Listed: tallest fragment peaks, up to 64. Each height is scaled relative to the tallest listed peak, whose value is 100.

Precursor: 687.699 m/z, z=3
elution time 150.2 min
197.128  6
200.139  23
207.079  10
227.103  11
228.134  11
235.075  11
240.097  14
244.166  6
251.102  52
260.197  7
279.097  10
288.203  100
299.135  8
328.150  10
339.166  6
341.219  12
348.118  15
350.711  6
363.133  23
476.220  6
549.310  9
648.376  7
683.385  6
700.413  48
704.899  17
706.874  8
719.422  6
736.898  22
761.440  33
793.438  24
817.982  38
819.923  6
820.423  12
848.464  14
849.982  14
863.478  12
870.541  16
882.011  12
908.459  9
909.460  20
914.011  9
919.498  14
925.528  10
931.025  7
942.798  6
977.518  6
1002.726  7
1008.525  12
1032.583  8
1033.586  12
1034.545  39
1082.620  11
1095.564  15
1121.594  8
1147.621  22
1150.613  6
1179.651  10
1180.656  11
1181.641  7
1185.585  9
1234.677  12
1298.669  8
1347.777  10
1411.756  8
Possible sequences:
* M[+15.9949]SQLLSM[+15.9949]RPDLQILDIR 0.90
Molecular formula: C87H153N25O28S2; Calculated monoisotopic mass: 2060.0758 Da; Explained intensity: 37%; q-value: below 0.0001; From protein: Porphobilinogen deaminase (hemC, Q8KCJ4); Position in protein: 132-148; Species: Chlorobaculum tepidum; Observed mass: 2060.075 Da
Peak identities: y2 +IR 288.203, y7 870.541, y9 +PD 1082.620, y12^2 +SM[+15.9949]R 736.898, y13^2 +L 793.438, y14^2 +L 849.982, y15^2 +Q 914.011, b2 +M[+15.9949]S 235.075, b3 +Q 363.133, b4 +L 476.220, y12-CH4SO^2 704.899, y13-CH4SO^2 761.440, y14-CH4SO^2 817.982, y15-CH4SO^2 882.011, b3-CH4SO 299.135, a2 207.079
Apparently also in the isolation window: EQYPETMFLAEAFTRPK (3+, m/z 686.67): y2 244.166, y6 719.422, y7 848.464, y8 919.498, y9 1032.583, y10 1179.651

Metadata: The origin of the sample is Chlorobaculum tepidum TLS. Recorded for this sample: material: whole cell lysate; time: 20 hours post incubation. The enzyme used for digestion was trypsin. Fragmented by HCD.